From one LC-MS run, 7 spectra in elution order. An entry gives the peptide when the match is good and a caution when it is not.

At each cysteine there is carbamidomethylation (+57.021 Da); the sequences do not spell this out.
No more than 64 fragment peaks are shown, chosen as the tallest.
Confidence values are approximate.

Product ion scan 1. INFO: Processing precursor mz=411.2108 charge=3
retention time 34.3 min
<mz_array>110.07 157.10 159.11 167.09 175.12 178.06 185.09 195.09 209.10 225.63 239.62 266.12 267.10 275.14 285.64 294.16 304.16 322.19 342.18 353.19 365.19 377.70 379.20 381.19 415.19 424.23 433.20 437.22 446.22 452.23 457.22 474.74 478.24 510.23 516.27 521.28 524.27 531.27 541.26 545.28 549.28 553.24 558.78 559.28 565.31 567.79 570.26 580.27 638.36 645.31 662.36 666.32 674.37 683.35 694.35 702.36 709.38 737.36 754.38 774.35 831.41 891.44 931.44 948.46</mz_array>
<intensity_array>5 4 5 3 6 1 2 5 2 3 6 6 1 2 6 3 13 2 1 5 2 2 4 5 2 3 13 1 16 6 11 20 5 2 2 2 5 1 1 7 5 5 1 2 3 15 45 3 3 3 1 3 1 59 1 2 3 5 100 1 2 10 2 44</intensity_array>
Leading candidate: AGAGAGAGGIM(+15.99)VQR (confidence 0.55)
Neutral mass: 1230.611 Da
Peaks accounted for: 175.12 (y1+), 275.14 (y4++), 424.23 (y8++), 531.27 (y4-H2O+), 549.28 (y4+), 570.26 (b9+), 662.36 (y5+), 683.35 (b10+), 702.36 (y6-NH3+)

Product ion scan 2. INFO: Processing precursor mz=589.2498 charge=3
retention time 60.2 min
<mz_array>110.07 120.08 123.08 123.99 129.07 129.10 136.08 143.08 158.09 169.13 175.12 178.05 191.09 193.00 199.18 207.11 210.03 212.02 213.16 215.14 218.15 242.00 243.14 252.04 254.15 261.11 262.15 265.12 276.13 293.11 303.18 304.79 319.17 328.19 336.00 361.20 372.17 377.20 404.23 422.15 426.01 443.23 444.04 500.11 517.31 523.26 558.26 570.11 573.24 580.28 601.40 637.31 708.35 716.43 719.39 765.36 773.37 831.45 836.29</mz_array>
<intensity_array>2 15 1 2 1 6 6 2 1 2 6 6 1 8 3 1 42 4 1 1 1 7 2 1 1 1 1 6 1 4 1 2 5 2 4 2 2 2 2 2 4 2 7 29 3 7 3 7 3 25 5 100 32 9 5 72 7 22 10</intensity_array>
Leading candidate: FSSCGGGGGSFGAGGGFGSR (confidence 0.90)
Chemical formula: C73H104N24O26S | Bonds covered: 8 of 19 | Neutral mass: 1764.728 Da | Residues the ladder does not order: F1-F11, G16-F17
Peaks accounted for: 120.08 (Imm-F), 129.07 (GA internal), 158.09 (y1-NH3+), 175.12 (y1+), 207.11 (a2+), 262.15 (y2+), 276.13 (FGA internal), 319.17 (y3+), 523.26 (y5+), 580.28 (y6+), 637.31 (y7+), 708.35 (y8+), 765.36 (y9+), 836.29 (b10-H2O+)

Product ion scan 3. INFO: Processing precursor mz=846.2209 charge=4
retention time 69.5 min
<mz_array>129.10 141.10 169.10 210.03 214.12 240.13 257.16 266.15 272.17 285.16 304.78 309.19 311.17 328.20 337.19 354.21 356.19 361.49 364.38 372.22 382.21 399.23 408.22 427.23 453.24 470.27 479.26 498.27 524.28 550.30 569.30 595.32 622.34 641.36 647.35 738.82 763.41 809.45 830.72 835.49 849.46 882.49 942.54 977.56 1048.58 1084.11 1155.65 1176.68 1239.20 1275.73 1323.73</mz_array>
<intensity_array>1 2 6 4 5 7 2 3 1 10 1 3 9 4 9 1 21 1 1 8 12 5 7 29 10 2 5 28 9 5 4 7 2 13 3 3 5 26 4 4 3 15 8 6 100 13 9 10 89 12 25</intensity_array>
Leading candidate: AAAAAAAAPAPAPAAAAAAAPKPVADVKPAAPAPATPAGK (confidence 0.90)
Chemical formula: C152H249N43O44 | Bonds covered: 16 of 39 | Neutral mass: 3380.854 Da | Residues the ladder does not order: P9-A10, P11-A12, P13-A16, A20-D26, P29-A31, P32-A33, P34-T36, P37-K40
Peaks accounted for: 129.10 (y1-H2O+), 141.10 (AP-CO internal), 169.10 (AP internal), 214.12 (b3+), 240.13 (AAP internal), 257.16 (y3-H2O+), 266.15 (PAP internal), 285.16 (b4+), 311.17 (AAAP internal), 328.20 (a5+), 337.19 (APAP internal), 356.19 (b5+), 372.22 (y4+), 382.21 (PAAAA internal), 399.23 (a6+), 408.22 (PAPAA internal), 427.23 (b6+), 453.24 (PAAAAA internal), 470.27 (a7+), 479.26 (PAPAAA internal), 498.27 (b7+), 569.30 (b8+), 641.36 (y7+), 809.45 (y9+), 882.49 (y30+++), 977.56 (y21++), 1048.58 (y12+), 1084.11 (y24++), 1176.68 (y13+), 1239.20 (y28++), 1275.73 (y14+)

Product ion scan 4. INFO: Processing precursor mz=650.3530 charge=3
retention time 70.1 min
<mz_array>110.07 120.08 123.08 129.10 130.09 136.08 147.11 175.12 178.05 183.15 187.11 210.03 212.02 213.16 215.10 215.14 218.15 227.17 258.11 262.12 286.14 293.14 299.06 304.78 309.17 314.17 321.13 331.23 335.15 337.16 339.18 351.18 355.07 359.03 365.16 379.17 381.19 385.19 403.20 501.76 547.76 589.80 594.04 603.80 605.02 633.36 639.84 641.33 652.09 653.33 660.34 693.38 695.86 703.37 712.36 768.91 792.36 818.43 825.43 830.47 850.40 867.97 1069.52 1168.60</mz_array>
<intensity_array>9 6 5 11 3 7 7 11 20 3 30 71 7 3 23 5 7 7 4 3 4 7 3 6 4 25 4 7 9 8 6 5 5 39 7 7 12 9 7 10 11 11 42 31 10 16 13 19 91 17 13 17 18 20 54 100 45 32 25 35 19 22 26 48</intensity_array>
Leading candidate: DVVVLIDREQGGEAHLAK (confidence 0.90)
Chemical formula: C84H141N25O28 | Bonds covered: 8 of 17 | Neutral mass: 1948.037 Da | Residues the ladder does not order: D1-V2, I6-G12, E13-H15
Peaks accounted for: 110.07 (Imm-H), 129.10 (y1-H2O+), 130.09 (y1-NH3+), 147.11 (y1+), 187.11 (a2+), 215.10 (b2+), 218.15 (y2+), 258.11 (GEA internal), 314.17 (b3+), 331.23 (y3+), 589.80 (y11-NH3++), 641.33 (b12++), 703.37 (y13-H2O++), 712.36 (y13++), 768.91 (y14++), 818.43 (y15++), 867.97 (y16++)

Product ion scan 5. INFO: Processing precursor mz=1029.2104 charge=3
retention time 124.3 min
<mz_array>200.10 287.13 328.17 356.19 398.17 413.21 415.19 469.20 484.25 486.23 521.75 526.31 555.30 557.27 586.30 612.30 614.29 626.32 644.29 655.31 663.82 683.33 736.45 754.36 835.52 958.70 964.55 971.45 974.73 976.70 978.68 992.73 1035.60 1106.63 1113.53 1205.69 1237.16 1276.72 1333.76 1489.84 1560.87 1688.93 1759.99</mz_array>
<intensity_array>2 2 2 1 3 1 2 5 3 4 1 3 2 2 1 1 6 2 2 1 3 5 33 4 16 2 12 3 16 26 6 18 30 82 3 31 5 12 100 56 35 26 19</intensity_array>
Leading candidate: QSAQAQSAAGAAAGGVAGAAGVGAVAAEVPLHLTR (confidence 0.99)
Chemical formula: C130H217N43O44 | Bonds covered: 19 of 34 | Neutral mass: 3084.609 Da | Residues the ladder does not order: Q1-A3, S7-A11, G14-V16, G18-A19, G21-V22, P30-L31, H32-R35
Peaks accounted for: 200.10 (AQ internal), 287.13 (b3+), 398.17 (b4-NH3+), 415.19 (b4+), 469.20 (b5-NH3+), 486.23 (b5+), 526.31 (y4+), 586.30 (a6+), 614.29 (b6+), 736.45 (y6+), 835.52 (y7+), 964.55 (y8+), 971.45 (b11+), 1035.60 (y9+), 1106.63 (y10+), 1113.53 (b13+), 1205.69 (y11+), 1276.72 (y12+), 1333.76 (y13+), 1489.84 (y15+), 1560.87 (y16+), 1688.93 (y18+), 1759.99 (y19+)

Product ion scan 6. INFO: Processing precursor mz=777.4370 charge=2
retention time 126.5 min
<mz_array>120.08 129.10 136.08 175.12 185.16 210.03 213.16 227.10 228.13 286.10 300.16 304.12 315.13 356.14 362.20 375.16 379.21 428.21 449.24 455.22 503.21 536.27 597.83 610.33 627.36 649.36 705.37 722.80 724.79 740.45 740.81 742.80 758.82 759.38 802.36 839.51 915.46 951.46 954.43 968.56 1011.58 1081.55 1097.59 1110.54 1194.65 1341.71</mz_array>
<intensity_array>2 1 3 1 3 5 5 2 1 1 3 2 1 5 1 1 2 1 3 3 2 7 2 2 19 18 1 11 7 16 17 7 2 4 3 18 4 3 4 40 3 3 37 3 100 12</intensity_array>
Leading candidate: LVFPEEVLPRGNAL (confidence 0.99)
Chemical formula: C72H116N18O20 | Bonds covered: 7 of 13 | Neutral mass: 1552.859 Da | Residues the ladder does not order: L1-V2, P9-L14
Peaks accounted for: 120.08 (Imm-F), 185.16 (a2+), 213.16 (b2+), 227.10 (PE internal), 300.16 (y3-NH3+), 356.14 (PEE internal), 455.22 (PEEV internal), 503.21 (FPEE internal), 597.83 (y11++), 610.33 (y6-NH3+), 627.36 (y6+), 740.45 (y7+), 839.51 (y8+), 968.56 (y9+), 1097.59 (y10+), 1194.65 (y11+), 1341.71 (y12+)

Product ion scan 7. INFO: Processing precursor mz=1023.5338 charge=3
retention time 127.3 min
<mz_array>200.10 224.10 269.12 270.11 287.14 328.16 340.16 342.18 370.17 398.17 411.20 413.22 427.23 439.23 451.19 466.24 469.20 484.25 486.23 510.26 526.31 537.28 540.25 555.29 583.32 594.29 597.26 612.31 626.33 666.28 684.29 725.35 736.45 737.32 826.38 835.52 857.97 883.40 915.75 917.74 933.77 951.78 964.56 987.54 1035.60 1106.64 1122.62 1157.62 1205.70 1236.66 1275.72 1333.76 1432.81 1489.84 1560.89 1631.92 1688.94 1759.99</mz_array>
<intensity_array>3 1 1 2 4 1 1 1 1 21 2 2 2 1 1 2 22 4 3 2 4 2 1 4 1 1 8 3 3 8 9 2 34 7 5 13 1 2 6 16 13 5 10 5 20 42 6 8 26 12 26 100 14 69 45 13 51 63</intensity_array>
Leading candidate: (-17.03)-QSAQAQSAAGAAAGGVAGAAGVGAVAAEVPLHLTR (confidence 0.99)
Chemical formula: C130H214N42O44 | Bonds covered: 22 of 34 | Neutral mass: 3067.580 Da | Residues the ladder does not order: Q1-A3, A11-V16, G23-A24, P30-L31, H32-R35
Peaks accounted for: 200.10 (AQ internal), 269.12 (SAQ-H2O internal), 270.11 (b3+), 287.14 (SAQ internal), 328.16 (QAQ internal), 370.17 (a4+), 398.17 (b4+), 451.19 (b5-H2O+), 469.20 (b5+), 526.31 (y4+), 597.26 (b6+), 666.28 (b7-H2O+), 684.29 (b7+), 736.45 (y6+), 737.32 (b8-H2O+), 826.38 (b9+), 835.52 (y7+), 883.40 (b10+), 964.56 (y8+), 1035.60 (y9+), 1106.64 (y10+), 1157.62 (y27++), 1205.70 (y11+), 1236.66 (y29++), 1333.76 (y13+), 1432.81 (y14+), 1489.84 (y15+), 1560.89 (y16+), 1631.92 (y17+), 1688.94 (y18+), 1759.99 (y19+)

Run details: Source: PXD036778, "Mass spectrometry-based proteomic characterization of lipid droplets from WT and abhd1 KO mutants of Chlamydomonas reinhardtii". Source organism: Chlamydomonas reinhardtii. The sample: material: isolated lipid droplets; treatment: nitrogen starvation; genotype: abhd1-2 knockout. Proteolysis: trypsin. The data come from Q Exactive HF.